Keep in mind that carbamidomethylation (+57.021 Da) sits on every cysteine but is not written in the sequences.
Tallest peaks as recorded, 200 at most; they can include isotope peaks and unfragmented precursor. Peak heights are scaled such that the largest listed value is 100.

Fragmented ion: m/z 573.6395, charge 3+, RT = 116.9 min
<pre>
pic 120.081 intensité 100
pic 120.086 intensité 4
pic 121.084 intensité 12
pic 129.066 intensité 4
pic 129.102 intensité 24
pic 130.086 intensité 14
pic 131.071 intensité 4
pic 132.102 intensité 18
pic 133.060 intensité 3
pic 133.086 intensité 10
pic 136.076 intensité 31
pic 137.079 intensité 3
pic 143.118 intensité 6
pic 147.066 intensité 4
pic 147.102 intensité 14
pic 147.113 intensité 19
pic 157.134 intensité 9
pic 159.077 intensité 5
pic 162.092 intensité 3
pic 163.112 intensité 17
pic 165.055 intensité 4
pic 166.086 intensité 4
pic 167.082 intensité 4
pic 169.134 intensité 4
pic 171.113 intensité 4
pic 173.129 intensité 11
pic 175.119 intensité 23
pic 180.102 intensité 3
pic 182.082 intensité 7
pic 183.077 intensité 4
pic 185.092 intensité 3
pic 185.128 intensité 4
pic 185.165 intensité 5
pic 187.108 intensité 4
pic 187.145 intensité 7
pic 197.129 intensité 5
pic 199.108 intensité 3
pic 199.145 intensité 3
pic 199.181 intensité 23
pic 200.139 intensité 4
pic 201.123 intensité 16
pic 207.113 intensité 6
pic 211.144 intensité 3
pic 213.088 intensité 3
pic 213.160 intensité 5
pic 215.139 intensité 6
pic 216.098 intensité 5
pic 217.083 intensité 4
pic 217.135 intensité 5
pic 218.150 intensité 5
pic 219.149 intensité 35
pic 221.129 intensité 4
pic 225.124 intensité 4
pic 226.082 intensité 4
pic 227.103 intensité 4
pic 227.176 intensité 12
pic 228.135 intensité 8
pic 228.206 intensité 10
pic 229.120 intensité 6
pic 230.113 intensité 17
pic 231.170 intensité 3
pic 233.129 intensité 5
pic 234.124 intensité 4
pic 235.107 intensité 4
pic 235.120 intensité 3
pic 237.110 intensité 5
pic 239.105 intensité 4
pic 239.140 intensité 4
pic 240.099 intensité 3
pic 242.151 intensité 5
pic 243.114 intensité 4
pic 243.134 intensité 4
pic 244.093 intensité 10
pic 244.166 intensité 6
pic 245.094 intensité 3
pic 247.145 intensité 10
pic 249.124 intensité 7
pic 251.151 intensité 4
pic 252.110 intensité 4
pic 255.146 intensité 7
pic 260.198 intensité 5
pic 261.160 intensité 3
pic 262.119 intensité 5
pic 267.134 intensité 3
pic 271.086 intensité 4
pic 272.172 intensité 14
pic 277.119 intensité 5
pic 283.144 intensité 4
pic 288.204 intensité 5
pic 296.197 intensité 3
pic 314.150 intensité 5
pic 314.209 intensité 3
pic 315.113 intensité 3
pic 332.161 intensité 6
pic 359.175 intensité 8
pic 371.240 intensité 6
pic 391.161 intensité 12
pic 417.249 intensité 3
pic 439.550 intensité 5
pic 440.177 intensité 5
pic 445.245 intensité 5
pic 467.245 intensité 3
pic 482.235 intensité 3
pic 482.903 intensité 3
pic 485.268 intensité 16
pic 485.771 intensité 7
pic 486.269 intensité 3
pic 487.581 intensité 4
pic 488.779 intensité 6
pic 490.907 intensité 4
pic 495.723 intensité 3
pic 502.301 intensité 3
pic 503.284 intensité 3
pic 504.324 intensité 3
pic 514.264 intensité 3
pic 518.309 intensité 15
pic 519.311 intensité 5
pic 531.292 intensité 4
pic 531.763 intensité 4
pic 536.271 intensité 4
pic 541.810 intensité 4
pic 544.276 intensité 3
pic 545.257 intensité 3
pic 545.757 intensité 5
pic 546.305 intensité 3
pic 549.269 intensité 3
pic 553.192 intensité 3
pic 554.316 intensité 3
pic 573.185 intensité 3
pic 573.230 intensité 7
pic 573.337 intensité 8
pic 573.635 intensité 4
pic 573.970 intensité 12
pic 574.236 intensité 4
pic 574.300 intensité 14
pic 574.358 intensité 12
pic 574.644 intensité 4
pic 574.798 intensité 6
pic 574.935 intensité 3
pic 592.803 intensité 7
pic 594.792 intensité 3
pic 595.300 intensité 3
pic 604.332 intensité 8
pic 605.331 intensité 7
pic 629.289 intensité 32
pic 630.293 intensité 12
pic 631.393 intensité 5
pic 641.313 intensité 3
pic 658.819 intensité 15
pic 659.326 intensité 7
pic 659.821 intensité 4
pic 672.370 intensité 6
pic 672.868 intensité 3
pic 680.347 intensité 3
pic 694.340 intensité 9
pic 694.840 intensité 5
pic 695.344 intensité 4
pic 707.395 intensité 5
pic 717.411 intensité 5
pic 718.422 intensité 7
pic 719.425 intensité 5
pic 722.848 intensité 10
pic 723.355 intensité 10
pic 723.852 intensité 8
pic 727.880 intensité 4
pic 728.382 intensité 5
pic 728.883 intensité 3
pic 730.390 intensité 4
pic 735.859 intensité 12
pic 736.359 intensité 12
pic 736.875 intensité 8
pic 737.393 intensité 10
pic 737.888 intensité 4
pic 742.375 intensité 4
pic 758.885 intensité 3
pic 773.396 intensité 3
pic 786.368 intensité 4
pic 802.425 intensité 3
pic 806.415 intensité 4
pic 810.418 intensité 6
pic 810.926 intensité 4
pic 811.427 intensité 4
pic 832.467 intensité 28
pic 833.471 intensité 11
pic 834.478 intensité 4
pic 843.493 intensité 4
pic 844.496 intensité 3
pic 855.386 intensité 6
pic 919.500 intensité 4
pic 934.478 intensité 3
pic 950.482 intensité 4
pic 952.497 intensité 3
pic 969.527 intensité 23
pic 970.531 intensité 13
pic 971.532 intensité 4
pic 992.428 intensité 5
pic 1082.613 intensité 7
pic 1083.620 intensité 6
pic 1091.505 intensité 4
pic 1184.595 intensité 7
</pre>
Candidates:
  VFENFLHNSIFVPR	99%
Backbone bonds with an ion: 12 of 13
Organism: Homo sapiens
Peak assignments: 175.119 y1; 272.172 y2; 371.240 y3; 518.309 y4; 631.393 y5; 718.422 y6; 832.467 y7; 969.527 y8; 485.268 y8^2; 1082.613 y9; 541.810 y9^2; 672.370 y11^2; 810.418 y13^2; 247.145 b2; 255.146 y2-NH3; 952.497 y8-NH3; 727.880 y12-H2O^2; 728.382 y12-NH3^2; 219.149 a2; 573.635 p^3; 391.161 FEN internal; 120.081 immonium F; 121.084 immonium F 13C; 485.771 y8^2 13C; 486.269 y8^2 13C2; 519.311 y4 13C; 672.868 y11^2 13C; 719.425 y6 13C; 728.883 y12-NH3^2 13C; 810.926 y13^2 13C; 811.427 y13^2 13C2; 833.471 y7 13C; 834.478 y7 13C2; 970.531 y8 13C; 971.532 y8 13C2; 1083.620 y9 13C

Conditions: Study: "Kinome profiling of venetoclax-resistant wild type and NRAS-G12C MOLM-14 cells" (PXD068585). The sample was prepared from Homo sapiens. Sample conditions: strain: MOLM-14; material: cells; genotype: NRAS G12C; extract: multiplexed kinase inhibitor bead enrichment. The digesting enzyme was trypsin. The peptide ions were fragmented by HCD; the mass spectrometer was Q Exactive HF.